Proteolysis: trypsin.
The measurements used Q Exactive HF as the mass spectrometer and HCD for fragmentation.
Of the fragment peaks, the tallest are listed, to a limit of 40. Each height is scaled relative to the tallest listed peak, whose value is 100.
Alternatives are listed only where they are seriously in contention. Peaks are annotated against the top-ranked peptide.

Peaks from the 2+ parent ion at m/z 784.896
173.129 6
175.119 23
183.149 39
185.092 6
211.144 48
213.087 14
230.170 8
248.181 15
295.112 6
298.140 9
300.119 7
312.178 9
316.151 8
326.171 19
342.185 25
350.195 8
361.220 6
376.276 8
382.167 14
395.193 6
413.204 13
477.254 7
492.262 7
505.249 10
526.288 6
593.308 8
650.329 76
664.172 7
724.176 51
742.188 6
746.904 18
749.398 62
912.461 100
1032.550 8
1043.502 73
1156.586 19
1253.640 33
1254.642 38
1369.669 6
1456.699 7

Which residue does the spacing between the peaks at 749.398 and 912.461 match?
Difference 163.063, in line with tyrosine (Y) (residue mass 163.063).

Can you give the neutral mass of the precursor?
1567.777 Da, found by subtracting 1.00728 from the m/z and multiplying the difference by 2.

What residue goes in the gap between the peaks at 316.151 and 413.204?
They sit 97.053 apart, and that matches proline (P) (residue mass 97.053).

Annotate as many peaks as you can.
ion	m/z
y1	175.119
y3	361.220
y4	492.262
y5	593.308
y6	650.329
y7	749.398
y8	912.461
y9	1043.502
y10	1156.586
y11	1253.640
b3	316.151
b4	413.204
b5	526.288
b3-H2O	298.140
b4-H2O	395.193
a2	173.129
int. PL-CO	183.149
int. DP-CO	185.092
int. PL	211.144
int. DP	213.087
int. MY	295.112
int. SDP	300.119
int. DPL	326.171
int. PLM	342.185
int. PLMY	505.249
y11 iso1	1254.642

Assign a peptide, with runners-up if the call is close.
#1 ISDPLMYVGTMSVR (0.99)

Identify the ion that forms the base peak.
The identity of the m/z 912.461 peak is y8: the last 8 residues (YVGTMSVR), charge 1+.

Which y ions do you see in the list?
y1, y3, y4, y5, y6, y7, y8, y9, y10 and y11.